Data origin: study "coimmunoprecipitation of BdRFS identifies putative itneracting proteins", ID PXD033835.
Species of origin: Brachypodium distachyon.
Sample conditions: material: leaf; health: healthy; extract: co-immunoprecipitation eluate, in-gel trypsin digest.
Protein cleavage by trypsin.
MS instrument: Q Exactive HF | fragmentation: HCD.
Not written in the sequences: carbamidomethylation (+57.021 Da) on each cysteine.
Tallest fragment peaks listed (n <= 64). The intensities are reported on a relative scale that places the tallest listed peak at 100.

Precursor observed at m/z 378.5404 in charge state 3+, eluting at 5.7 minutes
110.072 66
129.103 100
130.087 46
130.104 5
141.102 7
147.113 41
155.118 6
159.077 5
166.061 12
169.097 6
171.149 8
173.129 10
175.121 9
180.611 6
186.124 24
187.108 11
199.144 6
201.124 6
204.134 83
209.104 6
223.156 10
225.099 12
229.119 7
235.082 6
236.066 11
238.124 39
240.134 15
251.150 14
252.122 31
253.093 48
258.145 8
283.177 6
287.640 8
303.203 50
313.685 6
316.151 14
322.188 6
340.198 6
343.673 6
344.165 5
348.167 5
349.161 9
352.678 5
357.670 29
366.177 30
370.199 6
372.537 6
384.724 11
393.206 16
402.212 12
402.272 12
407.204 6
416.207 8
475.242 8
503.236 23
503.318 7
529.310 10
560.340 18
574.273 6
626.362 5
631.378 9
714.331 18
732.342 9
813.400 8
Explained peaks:
* 147.113 = y1
* 204.134 = y2
* 303.203 = y3
* 402.272 = y4
* 503.318 = y5
* 560.340 = y6
* 631.378 = y7
* 384.724 = y8^2
* 340.198 = y10^3
* 253.093 = b2
* 366.177 = b3
* 503.236 = b4
* 252.122 = b4^2
* 574.273 = b5
* 287.640 = b5^2
* 316.151 = b6^2
* 732.342 = b7
* 416.207 = b8^2
* 129.103 = y1-18
* 130.087 = y1-17
* 186.124 = y2-18
* 187.108 = y2-17
* 235.082 = b2-18
* 348.167 = b3-18
* 714.331 = b7-18
* 357.670 = b7-18^2
* 813.400 = b8-18
* 407.204 = b8-18^2
* 225.099 = a2
* 475.242 = a4
* 372.537 = precursor-18^3
* 159.077 = internal GT
* 171.149 = internal VV-28
* 173.129 = internal TV-28
* 199.144 = internal VV
* 201.124 = internal TV
* 209.104 = internal HA
* 223.156 = internal HI-28
* 240.134 = internal GTV-18
* 251.150 = internal HI
* 258.145 = internal GTV
* 322.188 = internal IHA
* 110.072 = H immonium
* 130.104 = y1-18 iso1
Putative peptide: DHIHAGTVVGK, very strong
Modifications: none | Molecular formula: C49H80N16O15 | Monoisotopic mass: 1132.5989 Da | Mass error: +0.4 ppm | Bonds covered: 10 of 10 | Neutral mass: 1132.599 Da | Peptide ends: one end was not made by the enzyme | Residues whose order the peaks leave open: none